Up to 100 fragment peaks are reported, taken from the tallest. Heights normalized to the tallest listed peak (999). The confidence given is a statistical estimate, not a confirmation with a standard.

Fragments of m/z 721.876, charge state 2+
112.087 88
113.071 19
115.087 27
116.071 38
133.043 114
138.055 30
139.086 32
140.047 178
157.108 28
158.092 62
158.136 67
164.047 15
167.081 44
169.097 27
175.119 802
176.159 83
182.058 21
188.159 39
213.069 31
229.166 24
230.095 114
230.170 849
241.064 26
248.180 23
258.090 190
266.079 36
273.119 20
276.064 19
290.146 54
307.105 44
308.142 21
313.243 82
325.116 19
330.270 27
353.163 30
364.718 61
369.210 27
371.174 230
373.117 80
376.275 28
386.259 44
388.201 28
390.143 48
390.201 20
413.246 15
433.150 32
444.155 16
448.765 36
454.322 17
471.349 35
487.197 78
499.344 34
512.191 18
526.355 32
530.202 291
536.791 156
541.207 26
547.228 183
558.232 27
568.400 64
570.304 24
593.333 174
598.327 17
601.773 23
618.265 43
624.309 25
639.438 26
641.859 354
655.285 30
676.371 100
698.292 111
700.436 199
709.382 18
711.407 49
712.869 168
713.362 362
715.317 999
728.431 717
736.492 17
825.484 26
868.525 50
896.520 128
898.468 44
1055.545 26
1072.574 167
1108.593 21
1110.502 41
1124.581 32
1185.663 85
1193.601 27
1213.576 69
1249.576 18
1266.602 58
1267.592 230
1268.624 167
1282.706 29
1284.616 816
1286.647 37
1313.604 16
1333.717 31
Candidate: C(cam)PLK(tmt)PAPC(cam)DR (firm)
Theoretical neutral mass: 1441.7373 Da
Share of listed intensity explained: 71%
Cleavages seen: 8 of 9
Protein: Uncharacterized protein (NEMVEDRAFT_v1g11770, A7SBY8)
Stretches of unproven order: P7-C8
Annotation:
y1 175.119
y2 290.146
y4 547.228
y5 618.265
y6 715.317
y7 1072.574
y7^2 536.791
y8 1185.663
y8^2 593.333
y9 1282.706
y9^2 641.859
b2 258.090
b3 371.174
b4 728.431
b5 825.484
b5^2 413.246
b6 896.520
b6^2 448.765
b9 1268.624
y1-H2O 157.108
y1-NH3 158.092
y2-NH3 273.119
y3-NH3 433.150
y4-NH3 530.202
y6-NH3 698.292
y7-NH3 1055.545
b3-H2O 353.163
b4-NH3 711.407
a1 133.043
a2 230.095
a4 700.436
a6 868.525
precursor-H2O^2 712.869
precursor-NH3^2 713.362
internal-PA 169.097
internal-C(cam)D 276.064
internal-PC(cam)D 373.117
internal-APC(cam)D 444.155
internal-LK(tmt) 471.349
internal-K(tmt)PA 526.355
internal-PAPC(cam)D 541.207
internal-PLK(tmt) 568.400
internal-LK(tmt)PA 639.438
internal-PLK(tmt)PA 736.492
imm(R-NH3) 112.087
whole tag 230.170

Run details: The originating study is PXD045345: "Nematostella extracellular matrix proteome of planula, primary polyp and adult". The sample derives from Nematostella vectensis. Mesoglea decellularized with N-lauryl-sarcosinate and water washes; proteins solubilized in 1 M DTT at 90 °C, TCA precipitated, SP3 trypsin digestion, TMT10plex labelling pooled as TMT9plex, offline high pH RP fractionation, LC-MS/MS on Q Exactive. Conditions of this sample: material: decellularized mesoglea (extracellular matrix). Peptides were produced with trypsin as the protease. MS used: Q Exactive.